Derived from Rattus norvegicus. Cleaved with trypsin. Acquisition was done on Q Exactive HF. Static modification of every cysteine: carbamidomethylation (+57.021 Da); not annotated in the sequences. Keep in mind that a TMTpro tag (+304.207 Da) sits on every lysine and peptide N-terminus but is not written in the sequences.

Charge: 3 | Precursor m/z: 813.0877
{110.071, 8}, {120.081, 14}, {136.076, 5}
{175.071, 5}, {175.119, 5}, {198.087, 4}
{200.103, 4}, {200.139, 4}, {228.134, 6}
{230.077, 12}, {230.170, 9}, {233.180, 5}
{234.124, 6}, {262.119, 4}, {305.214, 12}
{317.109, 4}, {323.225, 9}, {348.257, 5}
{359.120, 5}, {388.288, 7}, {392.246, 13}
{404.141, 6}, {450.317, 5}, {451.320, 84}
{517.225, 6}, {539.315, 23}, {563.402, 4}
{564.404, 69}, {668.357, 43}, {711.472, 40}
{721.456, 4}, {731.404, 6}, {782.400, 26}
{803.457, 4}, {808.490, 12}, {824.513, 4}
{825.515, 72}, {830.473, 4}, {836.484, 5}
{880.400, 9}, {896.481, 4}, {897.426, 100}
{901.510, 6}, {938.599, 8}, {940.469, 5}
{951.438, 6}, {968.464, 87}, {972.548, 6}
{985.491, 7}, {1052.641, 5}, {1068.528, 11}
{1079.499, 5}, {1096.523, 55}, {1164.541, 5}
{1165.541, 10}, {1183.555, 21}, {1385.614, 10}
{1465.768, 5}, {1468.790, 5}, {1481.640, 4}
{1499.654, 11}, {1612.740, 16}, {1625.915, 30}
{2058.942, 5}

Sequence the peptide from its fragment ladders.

Precursor m/z 813.0877 at 3+ works out to 2436.241 Da neutral mass.

With water plus a proton (19.018) as the starting point, the y ladder from the C-terminus reads:
y1 451.320: +432.302 = K(+304.21)
y2 564.404: +113.084 = L/I
y3 711.472: +147.068 = F
y4 825.515: +114.043 = N
y5 938.599: +113.084 = L/I
y6 1052.641: +114.042 = N
From: last y ion; to: whole peptide (MH+); difference: 1384.61 = a gap, not read here

b ladder (N-terminus first), start = proton (1.007):
b1 392.246: +391.239 = S with the terminal +304.21
b2 539.315: +147.069 = F
b3 668.357: +129.042 = E
b4 782.400: +114.043 = N
b5 897.426: +115.026 = D
b6 968.464: +71.038 = A
b7 1096.523: +128.059 = Q
b8 1183.555: +87.032 = S
b10 1385.614: +202.059 = maybe A + M, or D + S; order not shown
b11 1499.654: +114.040 = N
b12 1612.740: +113.086 = L/I

The steps fix SFENDAQS<202.059>NLNFLK, where a mass stands for residues that they leave open. Each L may be isoleucine.

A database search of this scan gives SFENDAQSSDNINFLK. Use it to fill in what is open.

202.059 Da is SD, whose residues add up to 202.059.
Whole peptide: calculated 2436.242 Da, measured 2436.241.

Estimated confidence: confident, 99%
Marked peaks: y1 451.320; y2 564.404; y3 711.472; y4 825.515; y5 938.599; y6 1052.641; b1 392.246; b2 539.315; b3 668.357; b4 782.400; b5 897.426; b6 968.464; b7 1096.523; b8 1183.555; b10 1385.614; b11 1499.654; b12 1612.740; y4-NH3 808.490; b5-NH3 880.400; b6-NH3 951.438; b7-NH3 1079.499; b8-H2O 1165.541; b11-H2O 1481.640; a6 940.469; a7 1068.528; int. SS 175.071; int. AQ 200.103; int. NI-CO 200.139; int. NI 228.134; int. ND 230.077; int. NF-CO 234.124; int. NF 262.119; int. SDN 317.109; int. END 359.120; int. SSDN 404.141; immonium F 120.081; whole tag 305.214